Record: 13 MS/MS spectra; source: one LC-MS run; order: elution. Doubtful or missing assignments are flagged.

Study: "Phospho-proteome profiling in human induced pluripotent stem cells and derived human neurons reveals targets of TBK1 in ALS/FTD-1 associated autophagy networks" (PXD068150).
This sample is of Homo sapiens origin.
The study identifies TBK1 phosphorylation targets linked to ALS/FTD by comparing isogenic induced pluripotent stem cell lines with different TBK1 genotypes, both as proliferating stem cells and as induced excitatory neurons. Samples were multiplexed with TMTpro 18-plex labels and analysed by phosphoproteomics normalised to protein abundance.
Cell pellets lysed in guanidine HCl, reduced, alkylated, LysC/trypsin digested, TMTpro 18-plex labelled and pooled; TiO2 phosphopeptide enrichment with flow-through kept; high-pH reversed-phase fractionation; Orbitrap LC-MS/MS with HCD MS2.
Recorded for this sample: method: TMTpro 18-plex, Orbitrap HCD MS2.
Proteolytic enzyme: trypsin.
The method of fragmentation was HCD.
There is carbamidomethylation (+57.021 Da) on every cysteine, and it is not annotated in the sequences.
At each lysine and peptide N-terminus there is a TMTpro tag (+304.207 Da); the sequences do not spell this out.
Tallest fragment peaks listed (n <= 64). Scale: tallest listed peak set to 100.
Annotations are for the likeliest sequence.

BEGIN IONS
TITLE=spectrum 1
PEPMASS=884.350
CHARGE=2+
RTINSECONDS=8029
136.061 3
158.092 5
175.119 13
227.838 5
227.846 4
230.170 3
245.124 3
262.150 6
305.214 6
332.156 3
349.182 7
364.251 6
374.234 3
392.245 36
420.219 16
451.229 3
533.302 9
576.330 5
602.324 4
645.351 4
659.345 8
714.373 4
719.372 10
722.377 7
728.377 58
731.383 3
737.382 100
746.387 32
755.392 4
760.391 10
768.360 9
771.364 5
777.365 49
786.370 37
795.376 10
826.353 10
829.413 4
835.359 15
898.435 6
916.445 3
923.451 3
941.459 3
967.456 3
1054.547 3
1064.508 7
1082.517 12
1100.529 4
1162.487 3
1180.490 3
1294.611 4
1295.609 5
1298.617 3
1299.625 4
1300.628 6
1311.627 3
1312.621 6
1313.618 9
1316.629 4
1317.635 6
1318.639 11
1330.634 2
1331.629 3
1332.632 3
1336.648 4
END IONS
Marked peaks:
175.119 → y1 +R
262.150 → y2 +S
349.182 → y3 +S
420.219 → y4 +A
533.302 → y5 +I
392.245 → b1 +S
576.330 → b3 +PS
158.092 → y1-NH3
245.124 → y2-NH3
332.156 → y3-NH3
602.324 → y6-H3PO4
659.345 → y7-H3PO4
760.391 → y8-H3PO4
645.351 → b4-H3PO4
364.251 → a1
835.359 → precursor-H3PO4 2+
305.214 → intact tag
Peptide matches:
  SPSS(+79.97)S(+79.97)TGS(+79.97)IASSR (0.90)
Monoisotopic mass: 1766.6851 Da; Share of listed intensity explained: 25%; Residues the ladder does not order: P2-S3, S4-S8

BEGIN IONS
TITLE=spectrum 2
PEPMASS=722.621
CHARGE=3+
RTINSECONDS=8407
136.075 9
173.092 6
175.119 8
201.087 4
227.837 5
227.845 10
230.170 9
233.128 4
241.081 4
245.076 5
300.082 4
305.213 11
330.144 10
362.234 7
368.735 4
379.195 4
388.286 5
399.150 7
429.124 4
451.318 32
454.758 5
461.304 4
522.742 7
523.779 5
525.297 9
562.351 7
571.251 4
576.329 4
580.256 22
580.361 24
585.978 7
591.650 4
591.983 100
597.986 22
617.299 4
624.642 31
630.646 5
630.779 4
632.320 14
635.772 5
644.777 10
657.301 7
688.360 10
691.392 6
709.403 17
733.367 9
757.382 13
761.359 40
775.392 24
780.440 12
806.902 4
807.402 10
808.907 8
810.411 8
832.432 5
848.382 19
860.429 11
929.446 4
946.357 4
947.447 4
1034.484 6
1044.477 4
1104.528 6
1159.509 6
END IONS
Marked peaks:
451.318 → y1 +K
580.361 → y2 +E
368.735 → y3 2+ +R
454.758 → y5 2+ +GD
362.234 → b1 +G
461.304 → b2 +V
562.351 → y2-H2O
305.213 → intact tag
Peptide matches:
  GVS(+79.97)S(+79.97)ES(+79.97)S(+79.97)GDREK (0.70)

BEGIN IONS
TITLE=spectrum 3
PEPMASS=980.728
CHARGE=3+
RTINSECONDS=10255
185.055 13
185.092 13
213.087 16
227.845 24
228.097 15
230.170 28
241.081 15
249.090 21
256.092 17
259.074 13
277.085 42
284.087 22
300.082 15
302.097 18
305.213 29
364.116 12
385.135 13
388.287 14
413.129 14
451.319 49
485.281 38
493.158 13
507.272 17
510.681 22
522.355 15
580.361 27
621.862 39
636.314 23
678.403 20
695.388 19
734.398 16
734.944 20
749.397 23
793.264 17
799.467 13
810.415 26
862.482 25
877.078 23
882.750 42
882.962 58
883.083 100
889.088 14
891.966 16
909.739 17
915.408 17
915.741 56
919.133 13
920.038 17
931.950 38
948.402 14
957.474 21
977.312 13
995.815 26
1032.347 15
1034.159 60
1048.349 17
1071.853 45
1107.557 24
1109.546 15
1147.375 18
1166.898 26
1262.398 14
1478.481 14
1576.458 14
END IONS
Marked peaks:
451.319 → y1 +K
522.355 → y2 +A
507.272 → b2 +SD
636.314 → b3 +E
749.397 → b4 +L
862.482 → b5 +L
915.408 → y5-NH3
1107.557 → y8-H3PO4
305.213 → intact tag
Peptide matches:
  SDELLGS(+79.97)DDS(+79.97)HDGESES(+79.97)NAK (0.45)
  SDELLGS(+79.97)DDS(+79.97)HDGES(+79.97)ESNAK (0.35)
The peaks do not settle the modification site.

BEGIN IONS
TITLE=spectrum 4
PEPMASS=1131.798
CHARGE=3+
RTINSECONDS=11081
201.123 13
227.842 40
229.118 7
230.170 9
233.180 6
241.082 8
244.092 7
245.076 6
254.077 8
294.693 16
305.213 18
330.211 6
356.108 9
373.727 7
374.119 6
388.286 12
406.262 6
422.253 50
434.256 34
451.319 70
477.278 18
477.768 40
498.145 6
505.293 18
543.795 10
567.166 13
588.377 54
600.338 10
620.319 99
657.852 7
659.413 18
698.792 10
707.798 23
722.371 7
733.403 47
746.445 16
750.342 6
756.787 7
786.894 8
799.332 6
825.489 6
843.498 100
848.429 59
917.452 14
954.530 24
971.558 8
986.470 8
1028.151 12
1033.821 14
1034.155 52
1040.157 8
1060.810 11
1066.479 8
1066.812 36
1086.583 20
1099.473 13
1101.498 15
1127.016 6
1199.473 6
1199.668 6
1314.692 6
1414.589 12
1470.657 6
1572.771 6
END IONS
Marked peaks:
451.319 → y1 +K
588.377 → y2 +H
294.693 → y2 2+
659.413 → y3 +A
330.211 → y3 2+
746.445 → y4 +S
373.727 → y4 2+
843.498 → y5 +P
422.253 → y5 2+
971.558 → y6 +Q
1086.583 → y7 +D
543.795 → y7 2+
1199.668 → y8 +I
600.338 → y8 2+
1314.692 → y9 +D
657.852 → y9 2+
722.371 → y10 2+ +E
1572.771 → y11 +E
786.894 → y11 2+
434.256 → b1 +E
505.293 → b2 +A
620.319 → b3 +D
733.403 → b4 +I
848.429 → b5 +D
825.489 → y5-H2O
954.530 → y6-NH3
477.278 → y6-H2O 2+
477.768 → y6-NH3 2+
917.452 → b6-H3PO4
1199.473 → b8-H3PO4
406.262 → a1
201.123 → internal DI-CO
229.118 → internal DI
244.092 → internal DQ
245.076 → internal DE
356.108 → internal EED-H2O
374.119 → internal EED
305.213 → intact tag
Peptide matches:
  EADIDS(+79.97)S(+79.97)DES(+79.97)DIEEDIDQPSAHK (0.95)
Monoisotopic mass: 3392.3756 Da; Share of listed intensity explained: 71%; Residues the ladder does not order: S6-I12

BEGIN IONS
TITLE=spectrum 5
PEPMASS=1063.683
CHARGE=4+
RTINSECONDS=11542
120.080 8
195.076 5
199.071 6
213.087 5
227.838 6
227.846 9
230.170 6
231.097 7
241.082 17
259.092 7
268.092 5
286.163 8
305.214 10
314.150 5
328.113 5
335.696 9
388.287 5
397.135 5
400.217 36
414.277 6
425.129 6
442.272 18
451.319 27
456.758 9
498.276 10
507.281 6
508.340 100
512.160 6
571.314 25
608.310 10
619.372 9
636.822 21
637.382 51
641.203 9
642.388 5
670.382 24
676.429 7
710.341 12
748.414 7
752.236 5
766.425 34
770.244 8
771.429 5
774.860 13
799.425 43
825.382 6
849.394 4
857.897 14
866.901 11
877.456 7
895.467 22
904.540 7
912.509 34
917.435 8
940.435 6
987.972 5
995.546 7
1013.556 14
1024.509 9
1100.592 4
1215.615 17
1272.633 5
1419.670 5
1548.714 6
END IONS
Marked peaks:
451.319 → y1 +K
508.340 → y2 +G
637.382 → y3 +E
766.425 → y4 +E
895.467 → y5 +E
1024.509 → y6 +E
442.272 → b1 +H
571.314 → b2 +E
286.163 → b2 2+
670.382 → b3 +V
335.696 → b3 2+
799.425 → b4 +E
400.217 → b4 2+
912.509 → b5 +I
456.758 → b5 2+
1013.556 → b6 +T
507.281 → b6 2+
1100.592 → b7 +S
1215.615 → b8 +D
608.310 → b8 2+
1272.633 → b9 +G
636.822 → b9 2+
1419.670 → b10 +M(+15.99)
710.341 → b10 2+
1548.714 → b11 +E
774.860 → b11 2+
825.382 → b12 2+ +T
619.372 → y3-H2O
748.414 → y4-H2O
877.456 → y5-H2O
995.546 → b6-H2O
498.276 → b6-H2O 2+
866.901 → b13-H3PO4 2+
940.435 → b14-H3PO4 2+
414.277 → a1
642.388 → a3
771.429 → a4
213.087 → internal ET-H2O
231.097 → internal ET
241.082 → internal EE-H2O
259.092 → internal EE
120.080 → imm F
305.214 → intact tag
Peptide matches:
  HEVEITSDGM(+15.99)ETT(+79.97)FIDS(+79.97)VEDS(+79.97)ESEEEEEGK (0.35)
  HEVEITSDGM(+15.99)ETT(+79.97)FIDSVEDS(+79.97)ES(+79.97)EEEEEGK (0.25)
  HEVEITSDGM(+15.99)ETT(+79.97)FIDS(+79.97)VEDSES(+79.97)EEEEEGK (0.25)
  HEVEITSDGM(+15.99)ET(+79.97)TFIDS(+79.97)VEDS(+79.97)ESEEEEEGK (0.05)
The peaks do not settle the modification site.

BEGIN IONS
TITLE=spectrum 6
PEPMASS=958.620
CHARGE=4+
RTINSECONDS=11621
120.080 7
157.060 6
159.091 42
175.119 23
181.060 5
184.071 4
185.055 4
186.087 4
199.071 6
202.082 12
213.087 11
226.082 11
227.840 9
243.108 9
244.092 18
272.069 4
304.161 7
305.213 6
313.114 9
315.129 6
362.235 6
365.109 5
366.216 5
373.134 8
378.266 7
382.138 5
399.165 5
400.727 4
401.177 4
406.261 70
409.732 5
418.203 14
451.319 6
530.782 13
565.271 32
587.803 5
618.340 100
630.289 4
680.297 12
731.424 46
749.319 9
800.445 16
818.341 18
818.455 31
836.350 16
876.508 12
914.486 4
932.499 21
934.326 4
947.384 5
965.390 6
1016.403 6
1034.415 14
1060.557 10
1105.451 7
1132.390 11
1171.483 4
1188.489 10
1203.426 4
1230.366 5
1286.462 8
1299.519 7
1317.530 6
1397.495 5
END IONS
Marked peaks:
175.119 → y1 +R
304.161 → y2 +E
418.203 → y3 +N
565.271 → y4 +F
680.297 → y5 +D
934.326 → y7 +SS(+79.97)
1230.366 → y9 +S(+79.97)E
406.261 → b1 +T
618.340 → b3 +PD
731.424 → b4 +L
818.455 → b5 +S
932.499 → b6 +N
1060.557 → b7 +Q
401.177 → y3-NH3
749.319 → y6-H3PO4
836.350 → y7-H3PO4
965.390 → y8-H3PO4
1132.390 → y9-H3PO4
1203.426 → y10-H3PO4
800.445 → b5-H2O
914.486 → b6-H2O
378.266 → a1
184.071 → internal SN-H2O
186.087 → internal AN
202.082 → internal SN
213.087 → internal PD
243.108 → internal NQ
244.092 → internal DQ
315.129 → internal DQA
373.134 → internal NEE
120.080 → imm F
159.091 → imm W
305.213 → intact tag
Peptide matches:
  TPDLSNQNSSDQANEEWET(+79.97)AS(+79.97)ESS(+79.97)DFNER (0.75)
  TPDLSNQNSSDQANEEWET(+79.97)AS(+79.97)ES(+79.97)SDFNER (0.10)
The peaks do not settle the modification site.

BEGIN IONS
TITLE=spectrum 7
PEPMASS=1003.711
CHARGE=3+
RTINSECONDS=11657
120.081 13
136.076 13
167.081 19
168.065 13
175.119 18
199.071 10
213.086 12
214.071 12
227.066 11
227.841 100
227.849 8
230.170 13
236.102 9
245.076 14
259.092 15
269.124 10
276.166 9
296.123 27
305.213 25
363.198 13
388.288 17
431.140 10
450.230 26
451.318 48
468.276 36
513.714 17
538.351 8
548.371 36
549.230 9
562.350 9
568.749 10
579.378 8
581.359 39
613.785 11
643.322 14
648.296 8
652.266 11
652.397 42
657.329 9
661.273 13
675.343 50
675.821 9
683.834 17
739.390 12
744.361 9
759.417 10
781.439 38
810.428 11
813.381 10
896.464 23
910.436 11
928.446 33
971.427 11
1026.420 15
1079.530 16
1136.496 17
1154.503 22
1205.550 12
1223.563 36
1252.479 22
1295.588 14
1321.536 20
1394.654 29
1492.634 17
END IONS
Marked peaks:
175.119 → y1 +R
276.166 → y2 +T
363.198 → y3 +S
450.230 → y4 +S
675.343 → y6 +PQ
1026.420 → y9 +PSS(+79.97)
513.714 → y9 2+
468.276 → b1 +Y
581.359 → b2 +L
652.397 → b3 +A
781.439 → b4 +E
896.464 → b5 +D
657.329 → y6-H2O
744.361 → y7-H3PO4
928.446 → y9-H3PO4
1321.536 → y12-H3PO4
661.273 → y12-H3PO4 2+
1079.530 → b7-H3PO4
1492.634 → b10-H3PO4
136.076 → imm Y
305.213 → intact tag
Peptide matches:
  YLAEDS(+79.97)NM(+15.99)S(+79.97)VPS(+79.97)EPSS(+79.97)PQSSTR (0.95)
Monoisotopic mass: 3008.1163 Da; Share of listed intensity explained: 40%; Residues the ladder does not order: S6-E13, P14-S16, P17-Q18

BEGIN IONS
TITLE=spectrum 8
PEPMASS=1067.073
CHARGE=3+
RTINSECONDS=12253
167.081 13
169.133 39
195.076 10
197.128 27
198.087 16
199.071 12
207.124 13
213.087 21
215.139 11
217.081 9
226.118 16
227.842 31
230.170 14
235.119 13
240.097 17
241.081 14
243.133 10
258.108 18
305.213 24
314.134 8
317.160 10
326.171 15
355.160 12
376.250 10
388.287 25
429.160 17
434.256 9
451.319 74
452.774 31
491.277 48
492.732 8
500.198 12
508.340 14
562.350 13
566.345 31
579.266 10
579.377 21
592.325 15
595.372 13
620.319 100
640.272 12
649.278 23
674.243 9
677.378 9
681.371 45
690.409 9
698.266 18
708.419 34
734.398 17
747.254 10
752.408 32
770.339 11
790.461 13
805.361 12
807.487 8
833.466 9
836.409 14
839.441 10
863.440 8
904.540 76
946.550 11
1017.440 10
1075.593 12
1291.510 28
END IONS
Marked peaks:
451.319 → y1 +K
508.340 → y2 +G
595.372 → y3 +S
839.441 → y5 +DE
434.256 → b1 +E
836.409 → b4 +TWD
305.213 → intact tag
Peptide matches:
  ETWDT(+79.97)AEEDS(+79.97)GTDS(+79.97)EYDESGK (0.20)
  ETWDT(+79.97)AEEDS(+79.97)GT(+79.97)DSEYDESGK (0.10)
  ETWDT(+79.97)AEEDSGT(+79.97)DS(+79.97)EYDESGK (0.10)
  ETWDT(+79.97)AEEDS(+79.97)GTDSEY(+79.97)DESGK (0.10)
The peaks do not settle the modification site.

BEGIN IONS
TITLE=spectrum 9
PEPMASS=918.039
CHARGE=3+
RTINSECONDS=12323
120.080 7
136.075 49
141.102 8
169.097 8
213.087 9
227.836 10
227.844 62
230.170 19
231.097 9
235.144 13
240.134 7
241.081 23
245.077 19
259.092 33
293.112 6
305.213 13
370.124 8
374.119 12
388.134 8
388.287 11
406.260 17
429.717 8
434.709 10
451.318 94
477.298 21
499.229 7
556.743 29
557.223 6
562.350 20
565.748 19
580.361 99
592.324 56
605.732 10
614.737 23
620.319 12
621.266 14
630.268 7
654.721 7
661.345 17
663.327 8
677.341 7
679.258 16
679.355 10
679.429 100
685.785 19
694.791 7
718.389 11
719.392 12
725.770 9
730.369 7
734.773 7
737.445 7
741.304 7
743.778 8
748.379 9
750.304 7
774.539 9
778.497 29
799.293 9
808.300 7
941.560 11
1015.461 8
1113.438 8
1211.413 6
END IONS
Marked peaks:
451.318 → y1 +K
580.361 → y2 +E
679.429 → y3 +V
778.497 → y4 +V
941.560 → y5 +Y
406.260 → b1 +T
477.298 → b2 +A
592.324 → b3 +D
679.355 → b4 +S
562.350 → y2-H2O
661.345 → b4-H2O
748.379 → b5-H3PO4
1211.413 → b8-H3PO4
231.097 → internal EE-CO
241.081 → internal EE-H2O
245.077 → internal ED
259.092 → internal EE
293.112 → internal EY
370.124 → internal EEE-H2O
374.119 → internal EDE
388.134 → internal EEE
136.075 → imm Y
305.213 → intact tag
Peptide matches:
  TADSS(+79.97)S(+79.97)S(+79.97)EDEEEYVVEK (0.90)
  TADS(+79.97)SS(+79.97)S(+79.97)EDEEEYVVEK (0.05)
The peaks do not settle the modification site.
Monoisotopic mass: 2751.0987 Da; Share of listed intensity explained: 58%; Residues the ladder does not order: S5-E12

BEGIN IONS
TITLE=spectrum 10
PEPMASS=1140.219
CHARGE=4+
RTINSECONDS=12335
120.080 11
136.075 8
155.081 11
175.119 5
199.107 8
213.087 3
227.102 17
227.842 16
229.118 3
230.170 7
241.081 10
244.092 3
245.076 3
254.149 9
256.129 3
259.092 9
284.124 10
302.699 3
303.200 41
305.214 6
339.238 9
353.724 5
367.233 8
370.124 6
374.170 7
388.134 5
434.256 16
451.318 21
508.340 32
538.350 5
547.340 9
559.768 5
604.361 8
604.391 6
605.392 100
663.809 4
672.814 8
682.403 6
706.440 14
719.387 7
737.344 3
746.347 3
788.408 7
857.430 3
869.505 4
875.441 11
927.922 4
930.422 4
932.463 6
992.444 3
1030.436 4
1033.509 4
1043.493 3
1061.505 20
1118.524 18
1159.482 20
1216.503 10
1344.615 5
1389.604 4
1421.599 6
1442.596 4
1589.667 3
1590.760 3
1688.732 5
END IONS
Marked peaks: -
Peptide matches: no confident match

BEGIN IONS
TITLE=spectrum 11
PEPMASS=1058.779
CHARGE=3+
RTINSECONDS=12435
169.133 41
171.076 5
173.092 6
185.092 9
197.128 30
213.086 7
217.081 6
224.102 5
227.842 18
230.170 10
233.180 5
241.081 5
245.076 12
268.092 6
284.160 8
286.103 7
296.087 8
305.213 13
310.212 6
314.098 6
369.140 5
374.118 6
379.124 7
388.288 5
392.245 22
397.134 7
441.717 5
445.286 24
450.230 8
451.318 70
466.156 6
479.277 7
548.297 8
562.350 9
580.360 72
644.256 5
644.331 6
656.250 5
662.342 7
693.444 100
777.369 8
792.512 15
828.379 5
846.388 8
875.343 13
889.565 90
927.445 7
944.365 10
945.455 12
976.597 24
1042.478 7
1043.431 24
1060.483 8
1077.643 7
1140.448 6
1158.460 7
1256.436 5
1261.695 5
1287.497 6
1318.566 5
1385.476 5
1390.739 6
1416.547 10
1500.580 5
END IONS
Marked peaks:
451.318 → y1 +K
580.360 → y2 +E
693.444 → y3 +L
792.512 → y4 +V
889.565 → y5 +P
445.286 → y5 2+
976.597 → y6 +S
1077.643 → y7 +T
392.245 → b1 +S
479.277 → b2 +S
875.343 → b5 +S(+79.97)ND
1256.436 → b8 +S(+79.97)VD
1385.476 → b9 +E
562.350 → y2-H2O
1261.695 → y9-H3PO4
1390.739 → y10-H3PO4
548.297 → b3-H3PO4
662.342 → b4-H3PO4
777.369 → b5-H3PO4
944.365 → b6-H3PO4
1043.431 → b7-H3PO4
1158.460 → b8-H3PO4
1287.497 → b9-H3PO4
1416.547 → b10-H3PO4
169.133 → internal PV-CO
173.092 → internal TA
185.092 → internal SP
197.128 → internal PV
217.081 → internal DT
245.076 → internal DE
284.160 → internal SPV
310.212 → internal PVL
374.118 → internal DEE
305.213 → intact tag
Peptide matches:
  SSS(+79.97)NDS(+79.97)VDEETAES(+79.97)DTSPVLEK (0.85)
  SSS(+79.97)NDS(+79.97)VDEET(+79.97)AESDTSPVLEK (0.05)
The peaks do not settle the modification site.
Monoisotopic mass: 3173.3112 Da; Share of listed intensity explained: 77%; Residues the ladder does not order: S3-D5, S6-D8, E10-D15

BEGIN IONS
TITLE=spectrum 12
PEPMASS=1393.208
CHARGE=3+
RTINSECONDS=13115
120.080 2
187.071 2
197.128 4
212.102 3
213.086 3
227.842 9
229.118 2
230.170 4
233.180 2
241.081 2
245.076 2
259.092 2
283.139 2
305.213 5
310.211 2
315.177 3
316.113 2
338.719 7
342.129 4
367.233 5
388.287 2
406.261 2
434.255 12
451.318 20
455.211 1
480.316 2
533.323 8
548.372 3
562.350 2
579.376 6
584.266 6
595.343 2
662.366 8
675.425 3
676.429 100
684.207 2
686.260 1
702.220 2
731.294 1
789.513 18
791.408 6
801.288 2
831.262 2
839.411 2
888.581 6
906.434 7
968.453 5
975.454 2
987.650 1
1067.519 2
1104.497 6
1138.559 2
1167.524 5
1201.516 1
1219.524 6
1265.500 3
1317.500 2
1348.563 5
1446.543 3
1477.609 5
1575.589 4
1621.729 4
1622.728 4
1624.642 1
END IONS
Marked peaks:
451.318 → y1 +K
579.376 → y2 +Q
676.429 → y3 +P
338.719 → y3 2+
789.513 → y4 +I
888.581 → y5 +V
987.650 → y6 +V
434.255 → b1 +E
533.323 → b2 +V
662.366 → b3 +E
791.408 → b4 +E
906.434 → b5 +D
1317.500 → b8 +S(+79.97)ED
1446.543 → b9 +E
1575.589 → b10 +E
562.350 → y2-NH3
975.454 → b6-H3PO4
1104.497 → b7-H3PO4
1219.524 → b8-H3PO4
1348.563 → b9-H3PO4
1477.609 → b10-H3PO4
1624.642 → b11-H3PO4
406.261 → a1
187.071 → internal GE
229.118 → internal VE
241.081 → internal EE-H2O
245.076 → internal ED
259.092 → internal EE
310.211 → internal VIP
316.113 → internal GEE
305.213 → intact tag
Peptide matches:
  EVEEDS(+79.97)EDEEM(+15.99)S(+79.97)EDEEDDS(+79.97)SGEEVVIPQK (0.35)
  EVEEDS(+79.97)EDEEM(+15.99)S(+79.97)EDEEDDSS(+79.97)GEEVVIPQK (0.35)
  EVEEDS(+79.97)EDEEM(+15.99)SEDEEDDS(+79.97)S(+79.97)GEEVVIPQK (0.30)
The peaks do not settle the modification site.

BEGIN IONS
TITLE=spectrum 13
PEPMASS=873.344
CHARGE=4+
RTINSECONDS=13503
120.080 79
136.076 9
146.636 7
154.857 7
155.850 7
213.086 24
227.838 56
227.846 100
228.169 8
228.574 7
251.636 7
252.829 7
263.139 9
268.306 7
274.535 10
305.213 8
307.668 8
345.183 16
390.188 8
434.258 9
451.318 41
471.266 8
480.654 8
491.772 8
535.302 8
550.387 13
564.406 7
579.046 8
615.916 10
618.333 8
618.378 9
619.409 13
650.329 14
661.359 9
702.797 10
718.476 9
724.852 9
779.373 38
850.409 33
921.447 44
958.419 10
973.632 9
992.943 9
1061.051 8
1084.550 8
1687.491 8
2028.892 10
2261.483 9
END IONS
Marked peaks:
451.318 → y1 +K
550.387 → y2 +V
434.258 → b1 +E
535.302 → b2 +T
650.329 → b3 +D
779.373 → b4 +E
850.409 → b5 +A
921.447 → b6 +A
619.409 → y3-H3PO4
718.476 → y4-H3PO4
213.086 → internal PD
120.080 → imm F
136.076 → imm Y
305.213 → intact tag
Peptide matches:
  ETDEAAFEPDYNES(+79.97)DS(+79.97)ES(+79.97)NVS(+79.97)VK (0.45)
  ETDEAAFEPDY(+79.97)NESDS(+79.97)ES(+79.97)NVS(+79.97)VK (0.15)
  ETDEAAFEPDY(+79.97)NES(+79.97)DSES(+79.97)NVS(+79.97)VK (0.15)
  ETDEAAFEPDY(+79.97)NES(+79.97)DS(+79.97)ESNVS(+79.97)VK (0.15)
The peaks do not settle the modification site.